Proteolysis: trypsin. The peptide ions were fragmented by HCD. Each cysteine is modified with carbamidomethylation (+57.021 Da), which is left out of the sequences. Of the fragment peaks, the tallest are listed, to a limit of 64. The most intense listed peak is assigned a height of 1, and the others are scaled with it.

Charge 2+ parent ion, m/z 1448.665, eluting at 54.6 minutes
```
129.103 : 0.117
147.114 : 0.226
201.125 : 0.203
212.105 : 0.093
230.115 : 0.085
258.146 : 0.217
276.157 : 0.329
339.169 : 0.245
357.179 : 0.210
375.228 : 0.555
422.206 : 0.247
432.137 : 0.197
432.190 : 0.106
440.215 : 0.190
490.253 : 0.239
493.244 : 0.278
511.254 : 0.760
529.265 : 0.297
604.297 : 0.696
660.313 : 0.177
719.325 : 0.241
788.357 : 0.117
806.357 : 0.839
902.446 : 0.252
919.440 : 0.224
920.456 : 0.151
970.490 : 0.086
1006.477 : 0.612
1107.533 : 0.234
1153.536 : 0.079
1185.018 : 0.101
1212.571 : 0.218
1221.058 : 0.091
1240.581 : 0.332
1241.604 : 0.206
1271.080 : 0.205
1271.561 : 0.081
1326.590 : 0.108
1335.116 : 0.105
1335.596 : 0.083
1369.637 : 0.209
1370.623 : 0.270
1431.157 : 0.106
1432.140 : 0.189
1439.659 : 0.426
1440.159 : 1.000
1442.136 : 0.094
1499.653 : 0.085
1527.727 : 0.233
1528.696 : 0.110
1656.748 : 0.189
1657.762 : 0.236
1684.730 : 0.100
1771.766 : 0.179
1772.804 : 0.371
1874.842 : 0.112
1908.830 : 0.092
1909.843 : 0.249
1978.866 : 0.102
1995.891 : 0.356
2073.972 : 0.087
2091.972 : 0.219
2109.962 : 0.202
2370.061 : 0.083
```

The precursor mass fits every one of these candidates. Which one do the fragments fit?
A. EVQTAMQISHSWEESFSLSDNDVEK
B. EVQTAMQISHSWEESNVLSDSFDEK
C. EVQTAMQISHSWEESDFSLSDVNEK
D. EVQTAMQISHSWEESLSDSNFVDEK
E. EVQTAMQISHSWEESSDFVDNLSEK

EVQTAMQISHSWEESFSLSDNDVEK, listed as A. Per candidate, the matched b and y ions number 22 for A, 15 for B, 16 for C, 16 for D and 15 for E.

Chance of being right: 0.99
Explained peaks:
mz,ion
147.114,y1+
276.157,y2+
375.228,y3+
490.253,y4+
604.297,y5+
719.325,y6+
806.357,y7+
919.440,y8+
1006.477,y9+
1153.536,y10+
1240.581,y11+
1369.637,y12+
1684.730,y14+
1771.766,y15+
1908.830,y16+
1995.891,y17+
357.179,b3+
529.265,b5+
660.313,b6+
788.357,b7+
1212.571,b11+
1656.748,b14+
129.103,y1-H2O+
258.146,y2-H2O+
1978.866,y17-NH3+
339.169,b3-H2O+
440.215,b4-H2O+
511.254,b5-H2O+
1107.533,b10-H2O+
201.125,a2+
1439.659,prec-H2O++
1440.159,prec-NH3++
212.105,internal QT-H2O
230.115,internal QT
432.137,internal SDND
432.190,internal QTAM
1657.762,b14+ iso1